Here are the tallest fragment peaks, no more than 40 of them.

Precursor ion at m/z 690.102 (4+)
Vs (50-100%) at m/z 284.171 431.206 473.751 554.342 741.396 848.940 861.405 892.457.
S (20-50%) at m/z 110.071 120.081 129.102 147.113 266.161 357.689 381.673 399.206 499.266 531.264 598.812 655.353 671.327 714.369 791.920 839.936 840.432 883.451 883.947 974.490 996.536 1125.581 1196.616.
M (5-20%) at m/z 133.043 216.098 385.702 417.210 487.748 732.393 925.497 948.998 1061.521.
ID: VQRAVC(+57.02)M(+15.99)LSNTTAIAEAWARLDHK 0.99
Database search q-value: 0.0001
Neutral mass: 2756.379 Da
Fragment annotation: 110.071 [immonium H] | 129.102 [y1-H2O] | 133.043 [immonium C(cam)] | 147.113 [y1] | 216.098 [NT internal] | 266.161 [y2-H2O] | 284.171 [y2] | 357.689 [b6(2+)] | 431.206 [b7(2+)] | 487.748 [b8(2+)] | 531.264 [b9(2+)] | 554.342 [b5] | 598.812 [y10(2+)] | 655.353 [y11(2+)] | 714.369 [b6] | 732.393 [y13-H2O(2+)] | 741.396 [y13(2+)] | 791.920 [y14(2+)] | 839.936 [y15-H2O(2+)] | 840.432 [y15-NH3(2+)] | 848.940 [y15(2+)] | 861.405 [b7] | 883.451 [y16-H2O(2+)] | 883.947 [y16-NH3(2+)] | 892.457 [y16(2+)] | 925.497 [y7] | 948.998 [y17(2+)] | 974.490 [b8] | 996.536 [y8] | 1061.521 [b9] | 1125.581 [y9] | 1196.616 [y10]

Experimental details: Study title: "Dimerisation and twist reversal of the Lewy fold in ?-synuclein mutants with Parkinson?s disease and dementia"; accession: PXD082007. The sample comes from Homo sapiens. Sample conditions: material: brain; extract: sarkosyl-insoluble fraction; method: label-free LC-MS/MS, Q Exactive Plus. The proteins underwent trypsin digestion. Precursor fragmentation: HCD.